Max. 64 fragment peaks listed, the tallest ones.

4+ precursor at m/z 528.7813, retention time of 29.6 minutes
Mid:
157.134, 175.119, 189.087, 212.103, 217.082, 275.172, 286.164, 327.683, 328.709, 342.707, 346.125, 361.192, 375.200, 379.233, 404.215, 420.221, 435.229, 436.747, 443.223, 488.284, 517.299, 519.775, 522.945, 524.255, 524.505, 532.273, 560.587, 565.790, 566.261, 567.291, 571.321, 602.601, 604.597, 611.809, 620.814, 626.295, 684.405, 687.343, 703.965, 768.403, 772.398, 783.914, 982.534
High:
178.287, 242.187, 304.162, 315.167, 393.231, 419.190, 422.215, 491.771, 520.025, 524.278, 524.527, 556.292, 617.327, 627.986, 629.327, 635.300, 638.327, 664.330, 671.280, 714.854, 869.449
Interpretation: AKKQDLTSEEITNHIEAGK
Posterior probability: 99%
Modified residues: none; Molecular formula: C89H150N26O33; Theoretical neutral mass: 2111.0859 Da; Precursor mass error: +4.8 ppm; Backbone bonds with an ion: 13 of 18; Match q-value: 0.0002; Residues the ladder does not order: A1-K2, K3-D5, A17-K19
Ions assigned:
internal-TS: 189.087
internal-SE: 217.082
y3: 275.172
b5 2+: 286.164
y6 2+: 327.683
b6 2+: 342.707
internal-SEE: 346.125
b7 2+: 393.231
y4: 404.215
y8 2+: 435.229
b8 2+: 436.747
y12 3+: 443.223
y9 2+: 491.771
y5: 517.299
precursor-H2O 4+: 524.278
precursor-NH3 4+: 524.527
y10 2+: 556.292
b10 2+: 565.790
b5: 571.321
y11-H2O 2+: 611.809
y11 2+: 620.814
y17 3+: 638.327
y12 2+: 664.330
b6: 684.405
y13 2+: 714.854
y7: 768.403
y8: 869.449
y9: 982.534

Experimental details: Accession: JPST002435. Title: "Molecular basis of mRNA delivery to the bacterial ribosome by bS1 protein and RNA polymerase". Source species: Escherichia coli. Sample details: fraction: peptide SEC fraction 9. The proteins underwent trypsin digestion. Peptides were fragmented with HCD and the spectra were recorded on Orbitrap Fusion Lumos.